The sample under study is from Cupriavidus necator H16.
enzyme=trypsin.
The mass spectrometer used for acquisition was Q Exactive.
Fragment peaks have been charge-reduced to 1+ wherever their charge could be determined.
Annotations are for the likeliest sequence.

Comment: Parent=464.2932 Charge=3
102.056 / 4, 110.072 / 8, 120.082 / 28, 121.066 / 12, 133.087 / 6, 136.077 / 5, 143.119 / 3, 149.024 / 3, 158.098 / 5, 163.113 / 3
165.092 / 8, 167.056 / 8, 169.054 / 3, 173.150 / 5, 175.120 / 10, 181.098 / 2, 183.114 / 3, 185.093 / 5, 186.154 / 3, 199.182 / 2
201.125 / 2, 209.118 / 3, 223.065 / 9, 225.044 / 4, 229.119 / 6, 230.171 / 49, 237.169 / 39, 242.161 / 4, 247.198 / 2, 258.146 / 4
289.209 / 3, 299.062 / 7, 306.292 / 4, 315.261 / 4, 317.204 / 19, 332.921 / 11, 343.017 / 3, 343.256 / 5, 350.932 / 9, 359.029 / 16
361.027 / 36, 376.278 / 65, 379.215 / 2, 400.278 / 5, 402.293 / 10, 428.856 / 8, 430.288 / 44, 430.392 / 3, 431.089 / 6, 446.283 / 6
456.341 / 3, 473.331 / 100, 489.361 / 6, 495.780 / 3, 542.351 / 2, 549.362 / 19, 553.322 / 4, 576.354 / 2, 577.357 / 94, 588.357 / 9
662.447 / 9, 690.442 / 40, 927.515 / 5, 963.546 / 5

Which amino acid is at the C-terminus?
Lysine, i.e. K.

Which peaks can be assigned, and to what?
| m/z | ion |
|---|---|
| 120.082 | imm(F) |
| 201.125 | internal ID-CO |
| 229.119 | internal ID |
| 230.171 | tag ion |
| 237.169 | y2^2 |
| 289.209 | a1 |
| 317.204 | b1 |
| 376.278 | y1 |
| 402.293 | a2 |
| 430.288 | b2 |
| 473.331 | y2 |
| 549.362 | a3 |
| 577.357 | b3 |
| 588.357 | y3 |
| 662.447 | a4 |
| 690.442 | b4 |

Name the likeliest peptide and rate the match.
[+229.1629]-SLFIIDPK[+229.1629]
Reliability: 0.99
Alternative assignments: none

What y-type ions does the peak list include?
y1, y2 and y3.

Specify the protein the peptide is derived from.
Peroxiredoxin (H16_A2819, Q0K7X4), residues 123 to 130.

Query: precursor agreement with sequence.
The mass error is -4.3 ppm, as the calculated m/z is 464.2952.

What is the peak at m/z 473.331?
The ion y2 gives the peak at m/z 473.331; it corresponds to the last 2 residues (PK), charge 1+.